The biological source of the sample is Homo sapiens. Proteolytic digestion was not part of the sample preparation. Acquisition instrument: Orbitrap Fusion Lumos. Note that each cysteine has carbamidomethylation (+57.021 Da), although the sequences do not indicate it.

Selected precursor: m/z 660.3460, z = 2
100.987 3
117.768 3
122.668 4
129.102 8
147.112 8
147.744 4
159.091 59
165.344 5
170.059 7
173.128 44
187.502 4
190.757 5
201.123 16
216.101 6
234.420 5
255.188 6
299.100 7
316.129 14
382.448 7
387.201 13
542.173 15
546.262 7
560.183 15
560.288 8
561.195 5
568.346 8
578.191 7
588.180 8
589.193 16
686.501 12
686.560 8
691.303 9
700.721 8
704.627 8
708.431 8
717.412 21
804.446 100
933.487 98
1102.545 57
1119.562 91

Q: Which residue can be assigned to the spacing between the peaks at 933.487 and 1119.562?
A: The gap is 186.075, which matches tryptophan (W), residue mass 186.079.

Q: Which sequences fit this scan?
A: SLWESSQELLK
Match confidence: 99%

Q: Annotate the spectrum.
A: 129.10 [y(1)-H2O], 147.11 [y(1)], 159.09 [W immonium], 173.13 [a(2)], 201.12 [b(2)], 316.13 [WE internal], 387.20 [b(3)], 560.29 [y(9)²⁺], 717.41 [y(6)], 804.45 [y(7)], 933.49 [y(8)], 1102.55 [y(9)-NH3], 1119.56 [y(9)]

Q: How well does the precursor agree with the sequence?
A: The computed m/z is 660.3457; the error is therefore +0.4 ppm.

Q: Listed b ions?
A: b2 and b3.

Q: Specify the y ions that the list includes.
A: y1, y6, y7, y8 and y9.

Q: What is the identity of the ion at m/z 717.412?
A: m/z 717.412 corresponds to y(6), i.e. the last 6 residues (SQELLK), charge 1+.